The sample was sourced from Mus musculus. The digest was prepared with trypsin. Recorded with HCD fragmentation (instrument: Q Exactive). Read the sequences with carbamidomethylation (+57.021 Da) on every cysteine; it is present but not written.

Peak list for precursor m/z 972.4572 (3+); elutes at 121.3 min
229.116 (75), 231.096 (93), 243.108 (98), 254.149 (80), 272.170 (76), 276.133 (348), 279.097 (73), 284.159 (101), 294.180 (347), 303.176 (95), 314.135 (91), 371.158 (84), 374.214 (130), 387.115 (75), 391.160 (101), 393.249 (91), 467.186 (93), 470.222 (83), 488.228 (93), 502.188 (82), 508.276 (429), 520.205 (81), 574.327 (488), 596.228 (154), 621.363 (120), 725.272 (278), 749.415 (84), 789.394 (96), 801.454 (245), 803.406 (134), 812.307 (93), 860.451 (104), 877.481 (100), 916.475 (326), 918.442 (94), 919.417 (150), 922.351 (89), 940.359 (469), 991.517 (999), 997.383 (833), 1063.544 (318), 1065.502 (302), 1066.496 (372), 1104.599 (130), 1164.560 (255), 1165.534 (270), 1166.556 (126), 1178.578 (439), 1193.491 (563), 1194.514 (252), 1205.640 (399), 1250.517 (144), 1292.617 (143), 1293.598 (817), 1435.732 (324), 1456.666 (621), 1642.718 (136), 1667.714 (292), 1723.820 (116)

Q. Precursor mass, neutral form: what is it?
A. 2914.350 Da, found by subtracting 1.00728 from the m/z and multiplying the difference by 3.

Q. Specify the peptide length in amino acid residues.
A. The peptide is 26 residues long.

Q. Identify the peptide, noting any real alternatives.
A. AEEHEESQGPVGTETETINQQLDVFK (confidence 0.99)

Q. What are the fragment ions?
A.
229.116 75 LD internal
231.096 93 TE internal
243.108 98 NQ internal
254.149 80 GPV internal
272.170 76 unassigned
276.133 348 unassigned
279.097 73 unassigned
284.159 101 unassigned
294.180 347 y2
303.176 95 unassigned
314.135 91 unassigned
371.158 84 unassigned
374.214 130 unassigned
387.115 75 unassigned
391.160 101 unassigned
393.249 91 y3
467.186 93 b4
470.222 83 unassigned
488.228 93 unassigned
502.188 82 unassigned
508.276 429 y4
520.205 81 unassigned
574.327 488 unassigned
596.228 154 b5
621.363 120 y5
725.272 278 b6
749.415 84 y6
789.394 96 unassigned
801.454 245 unassigned
803.406 134 unassigned
812.307 93 b7
860.451 104 y7-NH3
877.481 100 y7
916.475 326 unassigned
918.442 94 unassigned
919.417 150 unassigned
922.351 89 b8-H2O
940.359 469 b8
991.517 999 y8
997.383 833 b9
1063.544 318 unassigned
1065.502 302 unassigned
1066.496 372 unassigned
1104.599 130 y9
1164.560 255 unassigned
1165.534 270 unassigned
1166.556 126 unassigned
1178.578 439 unassigned
1193.491 563 b11
1194.514 252 unassigned
1205.640 399 y10
1250.517 144 b12
1292.617 143 unassigned
1293.598 817 y23²⁺
1435.732 324 y12
1456.666 621 unassigned
1642.718 136 unassigned
1667.714 292 unassigned
1723.820 116 unassigned

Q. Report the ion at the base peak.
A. m/z 991.517 represents y8, namely the last 8 residues (NQQLDVFK), charge 1+.

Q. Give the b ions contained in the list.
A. b4, b5, b6, b7, b8, b9, b11 and b12.